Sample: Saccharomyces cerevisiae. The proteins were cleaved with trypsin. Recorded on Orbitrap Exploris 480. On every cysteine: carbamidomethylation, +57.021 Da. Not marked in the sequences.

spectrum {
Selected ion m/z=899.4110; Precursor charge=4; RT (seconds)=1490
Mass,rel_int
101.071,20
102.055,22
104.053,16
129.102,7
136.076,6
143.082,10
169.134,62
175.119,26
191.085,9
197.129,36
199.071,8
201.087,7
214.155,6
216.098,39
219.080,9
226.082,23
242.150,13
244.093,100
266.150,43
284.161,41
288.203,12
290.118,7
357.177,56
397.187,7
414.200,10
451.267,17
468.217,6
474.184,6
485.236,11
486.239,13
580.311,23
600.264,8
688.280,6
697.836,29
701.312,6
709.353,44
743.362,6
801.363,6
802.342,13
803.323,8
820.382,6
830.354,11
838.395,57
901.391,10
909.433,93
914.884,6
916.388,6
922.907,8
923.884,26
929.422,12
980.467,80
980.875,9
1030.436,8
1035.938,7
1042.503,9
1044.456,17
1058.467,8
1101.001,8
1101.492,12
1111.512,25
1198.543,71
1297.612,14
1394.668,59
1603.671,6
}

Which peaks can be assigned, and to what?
{"101.07": "imm. Q", "102.06": "imm. E", "104.05": "imm. M", "136.08": "imm. Y", "143.08": "internal-AA", "169.13": "internal-PV-CO", "175.12": "y1", "191.09": "internal-SM-CO", "197.13": "internal-PV", "201.09": "internal-EA", "214.16": "internal-IQ-CO", "216.10": "a2", "219.08": "internal-SM", "226.08": "b2-H2O", "242.15": "internal-IQ", "244.09": "b2", "266.15": "internal-PVS-H2O", "284.16": "internal-PVS", "288.20": "y2", "290.12": "internal-SMA", "357.18": "b3", "414.20": "b4", "451.27": "y3", "485.24": "b5", "486.24": "internal-PVSMA", "580.31": "y4", "600.26": "b6", "697.84": "y12^2+", "701.31": "b7", "709.35": "y5", "820.38": "y6-H2O", "830.35": "b8", "838.40": "y6", "901.39": "b9", "909.43": "y7", "923.88": "b17^2+", "980.47": "y8", "1030.44": "b10", "1035.94": "b19-NH3^2+", "1044.46": "b19^2+", "1101.00": "b20^2+", "1111.51": "y9", "1198.54": "y10", "1297.61": "y11", "1394.67": "y12"}

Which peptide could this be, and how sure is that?
* NEIGADTEAEEGEEDKEIQIPVSMAAEEEYLR, confident, 99%

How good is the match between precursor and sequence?
The error is -1.5 ppm relative to the theoretical m/z of 899.4124.

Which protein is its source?
DNA polymerase alpha-binding protein (CTF4, Q01454), residues 798 to 829.

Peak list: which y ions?
y1, y2, y3, y4, y5, y6, y7, y8, y9, y10, y11 and y12.